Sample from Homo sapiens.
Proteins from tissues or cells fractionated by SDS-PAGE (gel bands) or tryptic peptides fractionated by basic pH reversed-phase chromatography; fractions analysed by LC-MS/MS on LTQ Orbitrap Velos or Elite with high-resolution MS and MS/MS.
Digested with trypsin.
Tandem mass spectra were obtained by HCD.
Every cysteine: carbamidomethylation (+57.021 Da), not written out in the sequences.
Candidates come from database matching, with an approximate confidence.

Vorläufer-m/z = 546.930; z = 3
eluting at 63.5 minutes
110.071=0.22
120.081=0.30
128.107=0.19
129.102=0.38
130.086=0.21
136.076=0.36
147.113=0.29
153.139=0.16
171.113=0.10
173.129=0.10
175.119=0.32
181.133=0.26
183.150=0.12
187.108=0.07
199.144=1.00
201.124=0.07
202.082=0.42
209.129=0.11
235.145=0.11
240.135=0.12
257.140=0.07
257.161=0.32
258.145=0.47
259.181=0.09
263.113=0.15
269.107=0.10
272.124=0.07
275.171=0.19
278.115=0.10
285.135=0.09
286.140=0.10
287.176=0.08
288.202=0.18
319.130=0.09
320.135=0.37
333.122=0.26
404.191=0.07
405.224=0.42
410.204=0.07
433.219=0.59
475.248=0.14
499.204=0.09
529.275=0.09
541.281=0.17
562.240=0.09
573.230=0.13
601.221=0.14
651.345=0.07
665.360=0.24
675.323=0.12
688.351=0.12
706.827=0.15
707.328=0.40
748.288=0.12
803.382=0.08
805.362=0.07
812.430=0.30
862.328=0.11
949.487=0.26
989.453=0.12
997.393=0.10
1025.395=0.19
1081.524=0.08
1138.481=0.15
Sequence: (ac)-ALSNMMHFGGYIQK
P(correct): 90%
Chemical formula: C73H111N19O20S2
Monoisotopic mass: 1637.7694 Da
Taxon: Homo sapiens
Residues whose order the peaks leave open: A1-L2, S3-M6, G9-I12
Assigned peaks:
110.071=0.22 [imm H]
120.081=0.30 [imm F]
128.107=0.19 [unknown]
129.102=0.38 [y1-H2O]
130.086=0.21 [y1-NH3]
136.076=0.36 [imm Y]
147.113=0.29 [y1]
153.139=0.16 [unknown]
171.113=0.10 [unknown]
173.129=0.10 [unknown]
175.119=0.32 [unknown]
181.133=0.26 [unknown]
183.150=0.12 [unknown]
187.108=0.07 [unknown]
199.144=1.00 [a2]
201.124=0.07 [unknown]
202.082=0.42 [unknown]
209.129=0.11 [b2-H2O]
235.145=0.11 [unknown]
240.135=0.12 [unknown]
257.140=0.07 [unknown]
257.161=0.32 [y2-H2O]
258.145=0.47 [y2-NH3]
259.181=0.09 [unknown]
263.113=0.15 [unknown]
269.107=0.10 [unknown]
272.124=0.07 [unknown]
275.171=0.19 [y2]
278.115=0.10 [internal GGY]
285.135=0.09 [unknown]
286.140=0.10 [unknown]
287.176=0.08 [unknown]
288.202=0.18 [unknown]
319.130=0.09 [unknown]
320.135=0.37 [unknown]
333.122=0.26 [internal SNM]
404.191=0.07 [unknown]
405.224=0.42 [unknown]
410.204=0.07 [b4-H2O]
433.219=0.59 [unknown]
475.248=0.14 [y8++]
499.204=0.09 [unknown]
529.275=0.09 [unknown]
541.281=0.17 [unknown]
562.240=0.09 [unknown]
573.230=0.13 [unknown]
601.221=0.14 [unknown]
651.345=0.07 [unknown]
665.360=0.24 [y6]
675.323=0.12 [unknown]
688.351=0.12 [unknown]
706.827=0.15 [y12++]
707.328=0.40 [unknown]
748.288=0.12 [unknown]
803.382=0.08 [unknown]
805.362=0.07 [unknown]
812.430=0.30 [y7]
862.328=0.11 [unknown]
949.487=0.26 [y8]
989.453=0.12 [unknown]
997.393=0.10 [unknown]
1025.395=0.19 [unknown]
1081.524=0.08 [unknown]
1138.481=0.15 [unknown]